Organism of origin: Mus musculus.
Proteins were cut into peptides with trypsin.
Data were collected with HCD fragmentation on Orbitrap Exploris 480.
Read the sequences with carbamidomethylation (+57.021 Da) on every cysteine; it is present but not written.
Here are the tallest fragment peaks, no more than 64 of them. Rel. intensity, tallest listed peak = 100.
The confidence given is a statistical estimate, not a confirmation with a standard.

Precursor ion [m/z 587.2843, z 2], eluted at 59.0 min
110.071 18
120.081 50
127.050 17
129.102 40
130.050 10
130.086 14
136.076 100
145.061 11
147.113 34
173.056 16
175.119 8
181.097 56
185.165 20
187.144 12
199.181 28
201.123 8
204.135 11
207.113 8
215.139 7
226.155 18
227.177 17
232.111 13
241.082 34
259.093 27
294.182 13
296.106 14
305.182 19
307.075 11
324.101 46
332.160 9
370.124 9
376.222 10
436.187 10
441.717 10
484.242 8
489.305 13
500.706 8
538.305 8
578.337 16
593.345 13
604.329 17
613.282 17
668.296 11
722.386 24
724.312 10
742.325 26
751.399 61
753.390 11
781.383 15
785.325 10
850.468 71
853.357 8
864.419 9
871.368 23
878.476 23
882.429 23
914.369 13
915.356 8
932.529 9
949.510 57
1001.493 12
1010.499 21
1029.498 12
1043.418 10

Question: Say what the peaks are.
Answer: 147.113 [y1 +K], 204.135 [y2 +G], 305.182 [y3 +T], 376.222 [y4 +A], 489.305 [y5 +L], 604.329 [y6 +D], 751.399 [y7 +F], 850.468 [y8 +V], 1010.499 [y9 +C], 324.101 [b2 +YC], 129.102 [y1-H2O], 130.086 [y1-NH3], 296.106 [a2], 120.081 [imm(F)], 136.076 [imm(Y)]

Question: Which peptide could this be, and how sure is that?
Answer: {"YCVFDLATGK": "99%"}